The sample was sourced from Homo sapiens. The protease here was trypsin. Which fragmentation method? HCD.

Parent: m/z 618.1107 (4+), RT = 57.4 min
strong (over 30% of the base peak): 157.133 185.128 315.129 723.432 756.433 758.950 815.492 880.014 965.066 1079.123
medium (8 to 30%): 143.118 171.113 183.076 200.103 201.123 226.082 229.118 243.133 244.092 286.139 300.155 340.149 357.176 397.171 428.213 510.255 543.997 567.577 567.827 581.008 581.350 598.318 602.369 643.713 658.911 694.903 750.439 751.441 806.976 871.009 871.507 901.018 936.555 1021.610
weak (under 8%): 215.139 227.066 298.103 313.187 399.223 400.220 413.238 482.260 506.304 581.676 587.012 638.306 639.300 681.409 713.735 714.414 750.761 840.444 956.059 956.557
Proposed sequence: IAQDLGLELAELVQRLFRVASK - confident, 99%
Modifications: none
Elemental formula: C111H189N31O32
Theoretical neutral mass: 2468.4115 Da
Observed mass: 2468.414 Da
Ion assignments: 758.950 y(13)++ | 880.014 y(15)++ | 965.066 y(17)++ | 815.492 y(14)++ | 157.133 a(2) | 723.432 y(12)++ | 1079.123 y(19)++ | 185.128 b(2) | 315.129 AQD internal | 1021.610 y(18)++ | 658.911 y(11)++ | 244.092 QD internal | 201.123 DL-CO internal | 200.103 AQ internal | 936.555 y(16)++ | 286.139 DLG internal | 143.118 LG-CO internal | 871.507 y(15)-NH3++ | 602.369 y(10)++ | 171.113 LG internal | 428.213 b(4) | 871.009 y(15)-H2O++ | 229.118 DL internal | 643.713 y(17)+++ | 357.176 QDL internal | 300.155 GLE internal | 598.318 b(6) | 750.439 y(13)-NH3++ | 243.133 LE internal | 806.976 y(14)-NH3++ | 543.997 y(14)+++ | 840.444 b(8) | 215.139 LE-CO internal | 506.304 y(13)+++ | 313.187 b(3) | 956.557 y(17)-NH3++ | 399.223 DLGL internal | 413.238 LGLE internal | 400.220 a(4) | 681.409 y(18)+++ | 587.012 y(15)+++ | 956.059 y(17)-H2O++